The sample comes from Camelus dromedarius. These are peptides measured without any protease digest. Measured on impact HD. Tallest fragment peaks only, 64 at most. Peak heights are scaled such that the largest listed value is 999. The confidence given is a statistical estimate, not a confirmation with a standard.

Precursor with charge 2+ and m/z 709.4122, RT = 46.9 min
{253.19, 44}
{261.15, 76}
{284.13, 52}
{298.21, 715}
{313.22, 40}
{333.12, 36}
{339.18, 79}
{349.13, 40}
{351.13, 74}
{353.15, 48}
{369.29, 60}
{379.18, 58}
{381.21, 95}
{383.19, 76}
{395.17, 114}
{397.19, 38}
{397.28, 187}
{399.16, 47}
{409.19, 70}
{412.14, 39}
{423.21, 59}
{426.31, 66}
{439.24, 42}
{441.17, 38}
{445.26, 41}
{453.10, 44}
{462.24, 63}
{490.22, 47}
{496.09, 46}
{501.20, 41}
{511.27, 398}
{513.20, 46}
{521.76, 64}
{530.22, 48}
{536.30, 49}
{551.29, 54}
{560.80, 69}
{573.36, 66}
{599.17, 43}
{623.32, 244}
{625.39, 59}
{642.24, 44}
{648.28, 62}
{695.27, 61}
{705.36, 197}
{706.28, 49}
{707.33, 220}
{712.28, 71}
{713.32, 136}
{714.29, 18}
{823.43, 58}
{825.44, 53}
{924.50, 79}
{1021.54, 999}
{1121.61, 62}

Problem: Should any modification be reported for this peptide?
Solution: No, nothing to report.

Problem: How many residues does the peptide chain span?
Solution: Length: 13 residues.

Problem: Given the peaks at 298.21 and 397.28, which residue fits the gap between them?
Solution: They sit 99.07 apart, and that matches valine (V) (residue mass 99.07).

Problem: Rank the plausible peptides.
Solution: AIIVPTLSPSTRY [confident, 99%]

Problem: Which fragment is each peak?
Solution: 298.21 (b3) | 369.29 (a4) | 397.28 (b4) | 439.24 (y3) | 511.27 (y9^2) | 560.80 (y10^2) | 623.32 (y5) | 823.43 (y7) | 924.50 (y8) | 1021.54 (y9)

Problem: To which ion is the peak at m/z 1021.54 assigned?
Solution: The ion y9 accounts for m/z 1021.54: the last 9 residues (PTLSPSTRY), charge 1+.

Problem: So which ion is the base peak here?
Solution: m/z: 1021.54 | Ion: y9 | Description: the last 9 residues (PTLSPSTRY), charge 1+